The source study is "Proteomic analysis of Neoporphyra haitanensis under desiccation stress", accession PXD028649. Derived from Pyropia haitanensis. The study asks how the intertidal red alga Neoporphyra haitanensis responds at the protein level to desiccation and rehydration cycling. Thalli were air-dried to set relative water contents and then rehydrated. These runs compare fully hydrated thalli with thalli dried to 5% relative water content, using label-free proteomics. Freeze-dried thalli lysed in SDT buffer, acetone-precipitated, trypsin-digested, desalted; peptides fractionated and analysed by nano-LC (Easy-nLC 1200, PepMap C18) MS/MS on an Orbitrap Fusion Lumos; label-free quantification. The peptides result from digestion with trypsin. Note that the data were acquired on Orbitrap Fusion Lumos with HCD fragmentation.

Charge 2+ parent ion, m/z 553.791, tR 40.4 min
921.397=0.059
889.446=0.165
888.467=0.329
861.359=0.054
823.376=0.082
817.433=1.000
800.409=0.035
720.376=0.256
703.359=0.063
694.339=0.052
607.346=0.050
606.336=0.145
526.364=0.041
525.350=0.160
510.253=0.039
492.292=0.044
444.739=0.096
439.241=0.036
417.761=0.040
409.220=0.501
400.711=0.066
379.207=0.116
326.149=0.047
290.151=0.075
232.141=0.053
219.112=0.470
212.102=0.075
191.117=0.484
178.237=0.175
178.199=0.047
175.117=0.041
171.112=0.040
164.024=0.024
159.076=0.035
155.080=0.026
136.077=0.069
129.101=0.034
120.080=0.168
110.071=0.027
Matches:
- AFAPNNLFGR (99%)
Monoisotopic mass: 1105.5669 Da
Intensity explained: 76%
From protein: Uncharacterized protein (I4F81_000600, A0ACC3BJ73)
Protein positions: 37-46
Order taken from the database: A1-F2
Fragment assignments: [(817.433, "y7"), (409.220, "y7^2+"), (191.117, "a2"), (219.112, "b2"), (888.467, "y8"), (720.376, "y6"), (120.080, "immonium F"), (606.336, "y5"), (379.207, "y3"), (444.739, "y8^2+"), (212.102, "int PN"), (290.151, "b3"), (400.711, "y7-NH3^2+"), (703.359, "y6-NH3"), (232.141, "y2"), (492.292, "y4"), (175.117, "y1"), (800.409, "y7-NH3")]